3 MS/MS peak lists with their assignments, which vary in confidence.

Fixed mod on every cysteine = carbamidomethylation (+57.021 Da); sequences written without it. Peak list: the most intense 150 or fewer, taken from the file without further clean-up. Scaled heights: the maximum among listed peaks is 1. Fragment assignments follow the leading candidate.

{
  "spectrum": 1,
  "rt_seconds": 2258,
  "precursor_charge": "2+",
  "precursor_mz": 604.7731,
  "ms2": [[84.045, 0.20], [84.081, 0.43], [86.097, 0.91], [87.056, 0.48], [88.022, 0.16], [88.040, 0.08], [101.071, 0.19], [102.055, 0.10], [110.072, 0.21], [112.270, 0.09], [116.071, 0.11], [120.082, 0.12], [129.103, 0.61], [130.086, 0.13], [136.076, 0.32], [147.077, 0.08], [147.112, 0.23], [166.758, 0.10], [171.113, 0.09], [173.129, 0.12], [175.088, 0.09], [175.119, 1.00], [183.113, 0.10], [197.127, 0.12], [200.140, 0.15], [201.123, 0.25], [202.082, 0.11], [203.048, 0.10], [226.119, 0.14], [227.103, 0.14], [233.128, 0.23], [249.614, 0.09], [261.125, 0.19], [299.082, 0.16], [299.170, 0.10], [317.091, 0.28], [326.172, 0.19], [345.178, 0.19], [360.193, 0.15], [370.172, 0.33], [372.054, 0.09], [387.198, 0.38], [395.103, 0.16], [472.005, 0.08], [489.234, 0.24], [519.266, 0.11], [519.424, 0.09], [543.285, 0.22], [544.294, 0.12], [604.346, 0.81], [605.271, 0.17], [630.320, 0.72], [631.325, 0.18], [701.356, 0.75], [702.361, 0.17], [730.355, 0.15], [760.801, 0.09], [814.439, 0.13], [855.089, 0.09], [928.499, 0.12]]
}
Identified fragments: nothing assigned
Peptide call: unidentified

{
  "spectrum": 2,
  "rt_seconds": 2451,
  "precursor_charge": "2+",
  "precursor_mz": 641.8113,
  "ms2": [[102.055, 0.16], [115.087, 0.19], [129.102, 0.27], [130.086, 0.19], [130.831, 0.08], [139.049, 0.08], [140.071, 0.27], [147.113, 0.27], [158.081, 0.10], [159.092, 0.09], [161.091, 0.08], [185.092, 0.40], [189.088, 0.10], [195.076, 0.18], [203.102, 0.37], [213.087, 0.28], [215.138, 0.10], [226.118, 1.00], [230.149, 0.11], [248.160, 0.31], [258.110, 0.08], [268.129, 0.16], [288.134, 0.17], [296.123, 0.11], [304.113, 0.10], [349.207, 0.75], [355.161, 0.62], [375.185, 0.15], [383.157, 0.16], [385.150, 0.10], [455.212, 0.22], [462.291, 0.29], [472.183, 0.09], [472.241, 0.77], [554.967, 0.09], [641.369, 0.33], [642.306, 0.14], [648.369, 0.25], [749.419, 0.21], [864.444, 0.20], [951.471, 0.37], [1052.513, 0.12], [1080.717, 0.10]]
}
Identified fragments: nothing assigned
Peptide call: unassigned

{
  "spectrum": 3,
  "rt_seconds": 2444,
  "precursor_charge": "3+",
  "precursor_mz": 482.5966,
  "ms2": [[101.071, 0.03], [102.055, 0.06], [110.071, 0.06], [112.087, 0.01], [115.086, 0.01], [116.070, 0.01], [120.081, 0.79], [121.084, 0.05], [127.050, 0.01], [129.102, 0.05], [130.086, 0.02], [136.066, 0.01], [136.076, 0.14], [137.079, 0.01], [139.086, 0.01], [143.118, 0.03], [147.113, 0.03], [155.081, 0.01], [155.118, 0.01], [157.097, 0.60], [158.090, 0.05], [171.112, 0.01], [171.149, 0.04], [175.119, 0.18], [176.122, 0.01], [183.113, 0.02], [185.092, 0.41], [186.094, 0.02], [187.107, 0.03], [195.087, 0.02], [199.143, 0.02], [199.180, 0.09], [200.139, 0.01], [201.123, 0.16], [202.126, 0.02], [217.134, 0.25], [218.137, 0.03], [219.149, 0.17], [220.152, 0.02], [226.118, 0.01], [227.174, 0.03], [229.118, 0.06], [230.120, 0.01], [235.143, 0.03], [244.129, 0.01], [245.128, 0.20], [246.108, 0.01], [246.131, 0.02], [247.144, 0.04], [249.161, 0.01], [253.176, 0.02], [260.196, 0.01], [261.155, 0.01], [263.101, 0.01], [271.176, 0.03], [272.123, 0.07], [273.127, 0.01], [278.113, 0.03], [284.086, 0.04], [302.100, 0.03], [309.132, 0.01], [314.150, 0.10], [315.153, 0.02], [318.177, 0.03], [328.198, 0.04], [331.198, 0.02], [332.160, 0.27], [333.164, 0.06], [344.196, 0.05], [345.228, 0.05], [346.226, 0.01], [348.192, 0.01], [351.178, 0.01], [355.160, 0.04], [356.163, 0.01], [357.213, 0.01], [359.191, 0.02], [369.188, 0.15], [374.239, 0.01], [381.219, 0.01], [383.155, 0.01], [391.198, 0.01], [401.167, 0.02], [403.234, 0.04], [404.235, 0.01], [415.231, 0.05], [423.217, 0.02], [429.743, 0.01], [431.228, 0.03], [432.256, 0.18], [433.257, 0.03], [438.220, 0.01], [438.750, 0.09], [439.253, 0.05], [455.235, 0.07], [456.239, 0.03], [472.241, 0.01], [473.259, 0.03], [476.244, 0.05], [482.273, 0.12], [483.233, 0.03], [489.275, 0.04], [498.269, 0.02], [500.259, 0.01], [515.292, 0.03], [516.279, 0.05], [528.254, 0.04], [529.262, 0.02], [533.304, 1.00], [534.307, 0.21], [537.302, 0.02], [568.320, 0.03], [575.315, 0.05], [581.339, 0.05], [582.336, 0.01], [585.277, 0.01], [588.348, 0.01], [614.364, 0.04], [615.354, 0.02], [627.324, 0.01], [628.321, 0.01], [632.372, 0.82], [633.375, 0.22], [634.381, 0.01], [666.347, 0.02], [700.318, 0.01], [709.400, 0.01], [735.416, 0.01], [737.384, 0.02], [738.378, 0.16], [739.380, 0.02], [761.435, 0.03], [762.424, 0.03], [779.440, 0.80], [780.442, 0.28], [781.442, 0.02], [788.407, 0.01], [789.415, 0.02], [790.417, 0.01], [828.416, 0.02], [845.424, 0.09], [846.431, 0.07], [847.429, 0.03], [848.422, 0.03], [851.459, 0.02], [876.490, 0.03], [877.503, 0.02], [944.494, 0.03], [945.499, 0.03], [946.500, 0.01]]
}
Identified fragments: nothing assigned
Peptide call: unassigned

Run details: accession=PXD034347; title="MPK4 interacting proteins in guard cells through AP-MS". Taxon: Arabidopsis thaliana. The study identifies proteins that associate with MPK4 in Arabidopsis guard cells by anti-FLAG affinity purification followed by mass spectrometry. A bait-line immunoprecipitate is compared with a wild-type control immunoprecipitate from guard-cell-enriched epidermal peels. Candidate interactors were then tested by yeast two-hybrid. The sample: treatment: bait: anti-FLAG immunoprecipitation; extract: anti-FLAG immunoprecipitate. Enzyme used for proteolysis: trypsin. Instrument and fragmentation method: Q Exactive, HCD.